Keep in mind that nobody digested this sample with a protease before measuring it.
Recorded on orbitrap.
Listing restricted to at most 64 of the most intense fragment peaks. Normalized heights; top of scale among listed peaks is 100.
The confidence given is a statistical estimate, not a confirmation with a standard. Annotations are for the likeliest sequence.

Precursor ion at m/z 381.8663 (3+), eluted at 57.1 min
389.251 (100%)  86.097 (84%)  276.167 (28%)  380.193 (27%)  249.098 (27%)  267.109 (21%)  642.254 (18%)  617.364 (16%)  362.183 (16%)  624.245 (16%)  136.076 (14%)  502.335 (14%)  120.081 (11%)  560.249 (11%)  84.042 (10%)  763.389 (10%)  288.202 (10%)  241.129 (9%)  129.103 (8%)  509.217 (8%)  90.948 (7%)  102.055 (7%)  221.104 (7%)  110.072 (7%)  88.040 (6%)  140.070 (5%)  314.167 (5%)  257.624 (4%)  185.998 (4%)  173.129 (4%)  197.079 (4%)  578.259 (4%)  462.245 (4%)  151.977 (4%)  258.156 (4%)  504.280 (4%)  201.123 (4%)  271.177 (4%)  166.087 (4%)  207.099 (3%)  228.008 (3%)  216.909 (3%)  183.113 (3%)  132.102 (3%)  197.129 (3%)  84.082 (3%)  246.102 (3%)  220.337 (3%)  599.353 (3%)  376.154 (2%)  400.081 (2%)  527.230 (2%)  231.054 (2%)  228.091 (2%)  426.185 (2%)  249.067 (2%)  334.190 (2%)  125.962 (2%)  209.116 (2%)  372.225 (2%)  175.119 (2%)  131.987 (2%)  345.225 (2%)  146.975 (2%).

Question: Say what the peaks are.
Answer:
86.097	imm. L/I
88.040	imm. D
102.055	a1
110.072	imm. H
132.102	y1
249.098	b2-H2O
258.156	int TR
267.109	b2
271.177	y2-NH3
288.202	y2
362.183	b3-H2O
372.225	y3-NH3
376.154	int IM[Oxidation]D
380.193	b3
389.251	y3
502.335	y4
509.217	b4-H2O
527.230	b4
578.259	b5-CH4SO
599.353	y5-H2O
617.364	y5
624.245	b5-H2O
642.254	b5

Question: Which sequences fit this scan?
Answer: EHIM[Oxidation]DLTRL, firm, 99%

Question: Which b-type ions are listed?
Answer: b2, b3, b4 and b5.

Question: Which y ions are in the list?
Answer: y1, y2, y3, y4 and y5.

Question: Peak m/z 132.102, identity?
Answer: That peak, m/z 132.102, is y1: the last residue (L), charge 1+.

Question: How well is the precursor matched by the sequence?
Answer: The m/z should be 381.8657 in theory, so the error is +1.5 ppm.